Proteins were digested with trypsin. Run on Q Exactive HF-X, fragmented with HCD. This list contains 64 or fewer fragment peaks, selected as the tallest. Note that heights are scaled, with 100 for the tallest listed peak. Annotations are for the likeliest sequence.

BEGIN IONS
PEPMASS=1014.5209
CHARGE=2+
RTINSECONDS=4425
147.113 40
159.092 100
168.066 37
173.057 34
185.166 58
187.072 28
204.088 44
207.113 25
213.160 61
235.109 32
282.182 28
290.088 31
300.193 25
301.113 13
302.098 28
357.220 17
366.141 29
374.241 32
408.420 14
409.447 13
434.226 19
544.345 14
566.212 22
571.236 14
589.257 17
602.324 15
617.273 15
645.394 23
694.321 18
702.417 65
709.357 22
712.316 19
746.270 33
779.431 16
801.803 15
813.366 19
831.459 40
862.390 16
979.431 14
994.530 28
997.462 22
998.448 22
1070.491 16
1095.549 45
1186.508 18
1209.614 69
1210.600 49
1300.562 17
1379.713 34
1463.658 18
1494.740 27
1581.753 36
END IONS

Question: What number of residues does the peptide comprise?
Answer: Residue count: 19.

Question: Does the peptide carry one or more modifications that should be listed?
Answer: No modification to report.

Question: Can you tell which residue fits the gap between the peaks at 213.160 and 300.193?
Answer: The peaks are 87.033 apart, matching serine (S) with residue mass 87.032.

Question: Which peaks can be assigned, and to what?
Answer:
147.113,y1 +K
374.241,y3 +QV
544.345,y5 +GI
645.394,y6 +T
702.417,y7 +G
831.459,y8 +E
994.530,y9 +Y
1209.614,y11 +NT
1379.713,y13 +GL
1494.740,y14 +D
213.160,b2 +VL
300.193,b3 +S
282.182,b3-H2O
185.166,a2
173.057,internal-DG
187.072,internal-EG
207.113,internal-SF-CO
235.109,internal-SF

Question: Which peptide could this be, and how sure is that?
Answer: VLSFSDGLNTYEGTGIQVK
Confidence: very strong

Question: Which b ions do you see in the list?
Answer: b2 and b3.

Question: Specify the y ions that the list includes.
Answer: y1, y3, y5, y6, y7, y8, y9, y11, y13 and y14.

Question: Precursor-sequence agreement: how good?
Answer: Calculation gives m/z 1014.5178, hence an error of +3.0 ppm.

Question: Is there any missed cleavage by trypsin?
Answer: No, none.